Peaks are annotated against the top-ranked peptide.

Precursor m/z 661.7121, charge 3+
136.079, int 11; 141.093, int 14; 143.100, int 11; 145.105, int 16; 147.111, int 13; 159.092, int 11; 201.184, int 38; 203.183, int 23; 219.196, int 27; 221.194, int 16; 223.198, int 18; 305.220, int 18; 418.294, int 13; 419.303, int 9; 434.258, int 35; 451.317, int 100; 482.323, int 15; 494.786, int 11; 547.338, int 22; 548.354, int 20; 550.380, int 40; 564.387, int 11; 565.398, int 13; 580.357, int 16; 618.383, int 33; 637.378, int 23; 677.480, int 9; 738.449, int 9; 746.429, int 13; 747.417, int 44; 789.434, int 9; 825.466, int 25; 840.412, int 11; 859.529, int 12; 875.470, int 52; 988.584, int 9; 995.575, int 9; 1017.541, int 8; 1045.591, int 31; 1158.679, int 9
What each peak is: 451.317 y1+ | 580.357 y2+ | 637.378 y3+ | 825.466 y5+ | 995.575 y7+ | 434.258 b1+ | 547.338 b2+ | 618.383 b3+ | 747.417 b4+ | 875.470 b5+ | 1045.591 b7+ | 1158.679 b8+
Potential peptides:
  [iTRAQ8plex]-ELAEQLGLSTGEK[iTRAQ8plex], 0.99
Mods: an iTRAQ 8-plex tag on the N-terminus and an iTRAQ 8-plex tag on K13 | Calculated monoisotopic mass: 1982.1145 Da | Precursor mass error: -0.0 ppm | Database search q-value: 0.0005 | Precursor neutral mass: 1982.114 Da

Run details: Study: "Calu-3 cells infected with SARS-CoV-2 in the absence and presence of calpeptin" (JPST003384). Sample: Homo sapiens. Sample conditions: strain: Calu-3; material: cells. Protein cleavage by trypsin. Instrument of acquisition: TripleTOF 5600.